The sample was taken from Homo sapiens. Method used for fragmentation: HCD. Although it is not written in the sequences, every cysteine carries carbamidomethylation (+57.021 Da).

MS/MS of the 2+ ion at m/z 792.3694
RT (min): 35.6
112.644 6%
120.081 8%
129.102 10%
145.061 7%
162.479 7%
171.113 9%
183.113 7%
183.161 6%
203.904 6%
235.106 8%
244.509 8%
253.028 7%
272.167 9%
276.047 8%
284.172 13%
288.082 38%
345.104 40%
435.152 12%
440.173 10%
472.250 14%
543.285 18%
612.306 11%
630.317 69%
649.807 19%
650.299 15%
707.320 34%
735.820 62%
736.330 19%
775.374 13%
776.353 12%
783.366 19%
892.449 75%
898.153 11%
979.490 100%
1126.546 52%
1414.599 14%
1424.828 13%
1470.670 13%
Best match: IGN(deam)GDFSVYSASTHK, 99%
Mods: deamidation on N3; Molecular formula: C69H102N18O25; Theoretical neutral mass: 1582.7264 Da; Intensity explained: 82%; Bond coverage: 10 of 14; Protein: Hypoxia-inducible factor 1-alpha inhibitor (HIF1AN, Q9NWT6); Species: Homo sapiens; Order not shown by the fragments: G4-D5, V8-Y9, S12-T13, H14-K15
Fragment assignments: 284.172 -> y2 +HK, 472.250 -> y4 +ST, 543.285 -> y5 +A, 630.317 -> y6 +S, 892.449 -> y8 +VY, 979.490 -> y9 +S, 1126.546 -> y10 +F, 649.807 -> y12^2 +GD, 707.320 -> y13^2 +N(deam), 1470.670 -> y14 +G, 735.820 -> y14^2, 171.113 -> b2 +IG, 129.102 -> y1-18, 612.306 -> y6-18, 775.374 -> y7-18, 776.353 -> y7-17, 440.173 -> b5-18, 783.366 -> prec-18^2, 235.106 -> internal-FS, 288.082 -> internal-N(deam)GD, 345.104 -> internal-GN(deam)GD, 435.152 -> internal-N(deam)GDF, 120.081 -> imm F